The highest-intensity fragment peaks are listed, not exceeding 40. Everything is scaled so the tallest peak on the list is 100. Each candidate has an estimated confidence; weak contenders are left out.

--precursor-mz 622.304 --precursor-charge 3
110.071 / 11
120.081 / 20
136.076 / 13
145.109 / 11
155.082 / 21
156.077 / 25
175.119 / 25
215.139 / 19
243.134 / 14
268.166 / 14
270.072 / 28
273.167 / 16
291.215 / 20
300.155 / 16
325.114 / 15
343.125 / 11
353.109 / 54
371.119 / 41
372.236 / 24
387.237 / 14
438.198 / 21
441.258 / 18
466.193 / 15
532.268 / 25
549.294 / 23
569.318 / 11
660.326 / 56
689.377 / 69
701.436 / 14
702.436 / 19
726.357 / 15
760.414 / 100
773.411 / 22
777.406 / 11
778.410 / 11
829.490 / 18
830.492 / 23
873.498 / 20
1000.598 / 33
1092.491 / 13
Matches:
#1 [iTRAQ4plex]-QVC[Carbamidomethyl]QLPGLFC[Carbamidomethyl]YAQH, leaning, 70%
Measured neutral mass: 1863.890 Da
Identified fragments:
660.326: b4
156.077: y1
532.268: b3
372.236: b2
773.411: b5
120.081: immonium F
273.167: b1
268.166: internal-LPG
136.076: immonium Y
1092.491: y9
110.071: immonium H
145.109: cleaved tag

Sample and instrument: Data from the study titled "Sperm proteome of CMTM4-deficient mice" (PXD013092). This sample is of Mus musculus origin. Experimental condition: material: sperm; itraq mix: Cmtm4 knockout and wild type. Protein digestion was performed with trypsin. The experiment used Q Exactive as its mass spectrometer.